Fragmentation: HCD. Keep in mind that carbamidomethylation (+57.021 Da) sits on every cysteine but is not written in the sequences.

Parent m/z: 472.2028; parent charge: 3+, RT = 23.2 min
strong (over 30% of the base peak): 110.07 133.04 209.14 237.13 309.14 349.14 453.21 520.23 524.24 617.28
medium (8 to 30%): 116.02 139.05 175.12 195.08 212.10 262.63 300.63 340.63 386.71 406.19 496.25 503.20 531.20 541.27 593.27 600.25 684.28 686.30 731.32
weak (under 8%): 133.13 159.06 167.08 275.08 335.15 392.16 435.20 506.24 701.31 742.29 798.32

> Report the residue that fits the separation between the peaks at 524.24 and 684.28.
The spacing comes out at 160.04. That corresponds to cysteine (C) with carbamidomethylation, residue mass 160.03.

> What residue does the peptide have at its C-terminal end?
The residue is arginine (R).

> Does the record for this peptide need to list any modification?
Negative.

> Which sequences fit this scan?
* HVSEACNPNACR: very strong, 99%

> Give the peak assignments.
617.28,y5
133.04,C(cam) immonium
309.14,y5^2
237.13,b2
524.24,b5
453.21,b4
520.23,y4
209.14,a2
110.07,H immonium
406.19,y3
684.28,b6
175.12,y1
503.20,y4-17
212.10,internal-NP
262.63,b5^2
731.32,y6
600.25,y5-17
496.25,a5
300.63,y5-17^2
798.32,b7
335.15,y2
435.20,b4-18
506.24,b5-18
275.08,internal-CN

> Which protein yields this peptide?
Filamin-C (FLNC, Q14315), residues 467 to 478.